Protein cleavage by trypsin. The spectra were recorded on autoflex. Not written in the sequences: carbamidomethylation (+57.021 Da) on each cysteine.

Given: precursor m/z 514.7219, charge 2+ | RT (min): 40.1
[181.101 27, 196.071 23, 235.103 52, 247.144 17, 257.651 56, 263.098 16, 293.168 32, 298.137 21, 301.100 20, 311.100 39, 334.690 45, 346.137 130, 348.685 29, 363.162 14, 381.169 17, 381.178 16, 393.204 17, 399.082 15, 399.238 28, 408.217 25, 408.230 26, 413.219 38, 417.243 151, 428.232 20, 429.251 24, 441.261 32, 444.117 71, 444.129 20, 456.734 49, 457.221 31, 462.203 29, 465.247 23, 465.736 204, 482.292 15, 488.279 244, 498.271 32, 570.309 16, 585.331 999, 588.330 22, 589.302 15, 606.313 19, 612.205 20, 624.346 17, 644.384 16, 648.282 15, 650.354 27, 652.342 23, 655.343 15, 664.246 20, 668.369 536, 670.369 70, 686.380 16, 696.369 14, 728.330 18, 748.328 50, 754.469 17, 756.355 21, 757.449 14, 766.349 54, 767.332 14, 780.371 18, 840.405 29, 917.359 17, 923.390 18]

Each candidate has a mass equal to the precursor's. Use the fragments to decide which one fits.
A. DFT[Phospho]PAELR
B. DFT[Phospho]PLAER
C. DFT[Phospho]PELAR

A, sequence DFT[Phospho]PAELR.

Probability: 0.99
Explained peaks: a2 235.10 | b2 263.10 | y5 2+ 293.17 | int. PAE 298.14 | y6-H3PO4 2+ 334.69 | b3-H3PO4 346.14 | y3-H2O 399.24 | y7-H3PO4 2+ 408.23 | y3 417.24 | b3 444.12 | y7 2+ 457.22 | parent-H3PO4 2+ 465.74 | y4 488.28 | y5 585.33 | b5 612.21 | y6-H3PO4 668.37 | y6-H2O 748.33 | b7-H3PO4 756.36 | y6 766.35